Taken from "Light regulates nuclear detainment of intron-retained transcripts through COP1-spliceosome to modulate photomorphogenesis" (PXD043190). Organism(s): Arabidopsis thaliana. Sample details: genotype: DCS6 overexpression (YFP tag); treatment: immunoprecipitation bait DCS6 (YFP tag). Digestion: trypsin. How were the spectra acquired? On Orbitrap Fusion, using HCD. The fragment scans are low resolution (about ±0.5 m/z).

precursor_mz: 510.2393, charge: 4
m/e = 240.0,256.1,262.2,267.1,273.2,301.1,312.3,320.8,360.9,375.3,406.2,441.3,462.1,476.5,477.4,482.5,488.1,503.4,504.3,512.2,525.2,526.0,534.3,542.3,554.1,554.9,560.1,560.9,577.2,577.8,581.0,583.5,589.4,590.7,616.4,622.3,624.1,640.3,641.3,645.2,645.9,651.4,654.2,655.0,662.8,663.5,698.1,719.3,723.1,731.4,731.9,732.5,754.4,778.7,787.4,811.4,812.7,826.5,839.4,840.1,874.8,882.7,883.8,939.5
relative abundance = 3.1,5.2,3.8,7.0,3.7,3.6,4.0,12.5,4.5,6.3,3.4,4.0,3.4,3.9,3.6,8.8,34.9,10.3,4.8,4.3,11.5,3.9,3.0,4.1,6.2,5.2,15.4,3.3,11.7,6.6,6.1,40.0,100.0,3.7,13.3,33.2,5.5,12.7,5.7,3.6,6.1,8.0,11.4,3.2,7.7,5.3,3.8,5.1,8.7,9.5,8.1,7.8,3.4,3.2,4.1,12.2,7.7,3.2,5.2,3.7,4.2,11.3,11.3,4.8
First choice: SSVSSEHEQQQGNHQISR (very high, 99%)
Elemental formula: C80H128N30O33; Calculated monoisotopic mass: 2036.9260 Da; Error: +1.0 ppm; Share of listed intensity explained: 52%; Order not fixed by the main ion series: S1-V3, S5-E6, E8-Q9, S17-R18
Fragment annotation:
  262.2 y2 +SR
  375.3 y3 +I
  503.4 y4 +Q
  640.3 y5 +H
  320.8 y5++
  754.4 y6 +N
  811.4 y7 +G
  939.5 y8 +Q
  534.3 y9++ +Q
  662.8 y11++ +EQ
  731.4 y12++ +H
  488.1 y12+++
  839.4 y14++ +SE
  560.1 y14+++
  882.7 y15++ +S
  577.2 b6
  256.1 b3-H2O
  589.4 y15+++ or y10-H2O++
  622.3 y16+++ or b17+++
  641.3 y5 iso1